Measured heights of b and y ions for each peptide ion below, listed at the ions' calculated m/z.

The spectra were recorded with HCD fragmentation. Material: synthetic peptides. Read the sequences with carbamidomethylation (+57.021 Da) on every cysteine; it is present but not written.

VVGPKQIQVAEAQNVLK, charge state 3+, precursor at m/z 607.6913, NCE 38
mz 147.113 abund 497 y1
mz 199.144 abund 902 b2
mz 256.166 abund 140 b3
mz 260.197 abund 473 y2
mz 305.190 abund 49 b6 2+
mz 359.265 abund 193 y3
mz 425.761 abund 206 b8 2+
mz 473.308 abund 470 y4
mz 481.313 abund 160 b5
mz 601.367 abund 222 y5
mz 609.372 abund 910 b6
mz 672.404 abund 754 y6
mz 722.456 abund 948 b7
mz 783.454 abund 127 y14 2+
mz 801.446 abund 707 y7
mz 850.515 abund 763 b8
mz 872.484 abund 1000 y8
mz 971.552 abund 473 y9
mz 1099.611 abund 104 y10
mz 1149.663 abund 42 b11
mz 1212.695 abund 60 y11

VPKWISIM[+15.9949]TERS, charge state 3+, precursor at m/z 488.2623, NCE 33
mz 106.050 abund 83 y1
mz 197.128 abund 132 b2
mz 246.624 abund 21 y4 2+
mz 262.151 abund 135 y2
mz 320.142 abund 96 y5 2+
mz 325.223 abund 42 b3
mz 356.213 abund 14 b6 2+
mz 376.684 abund 96 y6 2+
mz 391.194 abund 268 y3
mz 492.241 abund 908 y4
mz 511.303 abund 100 b4
mz 624.387 abund 90 b5
mz 633.829 abund 239 y10 2+
mz 639.277 abund 1000 y5
mz 679.368 abund 181 b11 2+
mz 682.356 abund 393 y11 2+
mz 711.419 abund 270 b6
mz 752.361 abund 161 y6
mz 824.503 abund 54 b7
mz 839.393 abund 318 y7
mz 952.477 abund 212 y8
mz 1138.556 abund 276 y9

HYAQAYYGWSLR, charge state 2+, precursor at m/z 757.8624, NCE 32
mz 175.119 abund 85 y1
mz 288.203 abund 16 y2
mz 301.130 abund 817 b2
mz 372.167 abund 104 b3
mz 375.235 abund 37 y3
mz 500.225 abund 89 b4
mz 561.314 abund 22 y4
mz 571.262 abund 68 b5
mz 618.336 abund 120 y5
mz 734.326 abund 41 b6
mz 781.399 abund 155 y6
mz 897.389 abund 24 b7
mz 944.462 abund 235 y7
mz 954.410 abund 16 b8
mz 1015.500 abund 286 y8
mz 1140.490 abund 6 b9
mz 1143.558 abund 276 y9
mz 1214.595 abund 1000 y10
mz 1377.659 abund 397 y11

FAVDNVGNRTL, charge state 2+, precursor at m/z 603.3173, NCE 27
mz 132.102 abund 17 y1
mz 219.113 abund 624 b2
mz 233.150 abund 47 y2
mz 318.181 abund 108 b3
mz 387.217 abund 19 y7 2+
mz 389.251 abund 44 y3
mz 433.208 abund 95 b4
mz 444.730 abund 13 y8 2+
mz 487.246 abund 36 b9 2+
mz 494.265 abund 139 y9 2+
mz 503.294 abund 94 y4
mz 529.783 abund 36 y10 2+
mz 537.770 abund 67 b10 2+
mz 547.251 abund 81 b5
mz 560.315 abund 1000 y5
mz 646.320 abund 98 b6
mz 659.383 abund 244 y6
mz 703.341 abund 10 b7
mz 773.426 abund 333 y7
mz 888.453 abund 707 y8
mz 973.485 abund 43 b9
mz 987.522 abund 455 y9
mz 1058.559 abund 104 y10

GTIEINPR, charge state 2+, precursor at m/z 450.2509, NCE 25
mz 159.076 abund 118 b2
mz 175.119 abund 19 y1
mz 250.153 abund 3 y4 2+
mz 272.172 abund 112 y2
mz 371.216 abund 311 y6 2+
mz 386.215 abund 246 y3
mz 401.203 abund 90 b4
mz 421.740 abund 12 y7 2+
mz 499.299 abund 674 y4
mz 514.287 abund 15 b5
mz 628.330 abund 1000 b6
mz 628.341 abund 1000 y5
mz 741.425 abund 344 y6

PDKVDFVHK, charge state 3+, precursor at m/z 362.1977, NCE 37
mz 142.589 abund 44 y2 2+
mz 147.113 abund 599 y1
mz 213.087 abund 337 b2
mz 284.172 abund 1000 y2
mz 323.171 abund 73 y5 2+
mz 341.182 abund 285 b3
mz 383.240 abund 213 y3
mz 440.250 abund 222 b4
mz 530.309 abund 88 y4
mz 555.277 abund 125 b5
mz 645.336 abund 155 y5
mz 744.404 abund 139 y6

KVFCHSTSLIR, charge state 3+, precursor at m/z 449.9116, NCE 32
mz 175.119 abund 345 y1
mz 228.171 abund 39 b2
mz 288.203 abund 71 y2
mz 336.668 abund 88 b5 2+
mz 375.239 abund 14 b3
mz 380.184 abund 38 b6 2+
mz 401.287 abund 110 y3
mz 407.233 abund 449 y7 2+
mz 474.224 abund 10 b8 2+
mz 487.248 abund 362 y8 2+
mz 488.319 abund 412 y4
mz 535.270 abund 49 b4
mz 560.782 abund 426 y9 2+
mz 589.367 abund 629 y5
mz 610.316 abund 347 y10 2+
mz 672.329 abund 57 b5
mz 676.399 abund 1000 y6
mz 813.458 abund 445 y7
mz 973.488 abund 172 y8
mz 1120.557 abund 12 y9

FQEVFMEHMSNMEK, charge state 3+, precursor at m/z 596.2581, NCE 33
mz 147.113 abund 652 y1
mz 276.134 abund 1000 b2
mz 405.177 abund 289 b3
mz 407.196 abund 155 y3
mz 438.689 abund 366 y7 2+
mz 503.210 abund 120 y8 2+
mz 521.239 abund 138 y4
mz 568.730 abund 436 y9 2+
mz 590.252 abund 46 b9 2+
mz 608.271 abund 636 y5
mz 642.265 abund 890 y10 2+
mz 651.314 abund 15 b5
mz 691.799 abund 338 y11 2+
mz 739.311 abund 647 y6
mz 756.309 abund 391 b12 2+
mz 756.320 abund 391 y12 2+
mz 820.349 abund 50 y13 2+
mz 876.370 abund 586 y7
mz 1005.413 abund 391 y8
mz 1136.453 abund 292 y9
mz 1266.528 abund 28 b10
mz 1283.522 abund 212 y10
mz 1382.590 abund 40 y11

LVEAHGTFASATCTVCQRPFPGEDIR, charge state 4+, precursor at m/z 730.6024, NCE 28
mz 175.119 abund 167 y1
mz 213.160 abund 219 b2
mz 288.203 abund 789 y2
mz 342.202 abund 75 b3
mz 343.677 abund 54 y6 2+
mz 507.256 abund 71 b10 2+
mz 542.775 abund 96 b11 2+
mz 550.298 abund 72 b5
mz 578.940 abund 75 y14 3+
mz 593.299 abund 219 b12 2+
mz 607.817 abund 124 y10 2+
mz 612.622 abund 164 y15 3+
mz 636.301 abund 171 y16 3+
mz 686.347 abund 189 y6
mz 687.833 abund 666 y11 2+
mz 708.367 abund 121 b7
mz 737.367 abund 537 y12 2+
mz 787.891 abund 938 y13 2+
mz 833.415 abund 86 y7
mz 867.906 abund 1000 y14 2+
mz 903.083 abund 102 y24 3+
mz 918.430 abund 644 y15 2+
mz 926.473 abund 304 b9
mz 930.468 abund 174 y8
mz 953.949 abund 180 y16 2+
mz 997.465 abund 272 y17 2+
mz 1084.542 abund 170 b11
mz 1185.590 abund 94 b12

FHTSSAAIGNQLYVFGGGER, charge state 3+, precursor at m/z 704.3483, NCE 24
mz 175.119 abund 47 y1
mz 311.651 abund 36 y6 2+
mz 351.664 abund 52 b7 2+
mz 361.183 abund 66 y3
mz 361.185 abund 66 y7 2+
mz 386.182 abund 34 b3
mz 408.206 abund 53 b8 2+
mz 418.204 abund 156 y4
mz 436.717 abund 25 b9 2+
mz 442.717 abund 68 y8 2+
mz 475.226 abund 591 y5
mz 493.738 abund 113 b10 2+
mz 499.259 abund 34 y9 2+
mz 557.767 abund 575 b11 2+
mz 563.288 abund 33 y10 2+
mz 614.309 abund 283 b12 2+
mz 622.294 abund 953 y6
mz 631.283 abund 91 b6
mz 695.841 abund 219 b13 2+
mz 702.321 abund 382 b7
mz 721.363 abund 713 y7
mz 745.375 abund 74 b14 2+
mz 815.405 abund 264 b8
mz 818.910 abund 43 b15 2+
mz 819.915 abund 44 y16 2+
mz 872.426 abund 137 b9
mz 884.426 abund 1000 y8
mz 986.469 abund 60 b10
mz 997.510 abund 276 y9
mz 1114.528 abund 148 b11
mz 1125.569 abund 34 y10
mz 1227.612 abund 100 b12
mz 1296.633 abund 30 y12
mz 1390.675 abund 30 b13